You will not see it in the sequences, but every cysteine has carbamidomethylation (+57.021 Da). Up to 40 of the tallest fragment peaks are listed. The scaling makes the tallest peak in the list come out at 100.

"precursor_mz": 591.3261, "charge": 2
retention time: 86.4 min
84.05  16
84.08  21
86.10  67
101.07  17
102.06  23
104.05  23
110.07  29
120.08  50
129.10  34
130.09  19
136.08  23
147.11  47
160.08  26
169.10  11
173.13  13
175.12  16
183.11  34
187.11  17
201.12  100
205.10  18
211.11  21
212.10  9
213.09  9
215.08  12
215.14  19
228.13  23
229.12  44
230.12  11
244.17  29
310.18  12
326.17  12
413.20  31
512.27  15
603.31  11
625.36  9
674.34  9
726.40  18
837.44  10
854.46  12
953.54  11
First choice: unidentified

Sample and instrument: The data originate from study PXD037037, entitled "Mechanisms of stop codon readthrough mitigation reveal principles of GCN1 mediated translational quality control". Species in the dataset: Caenorhabditis elegans and Homo sapiens. Peptides were generated by digestion with trypsin. Recorded with HCD fragmentation (instrument: Q Exactive HF).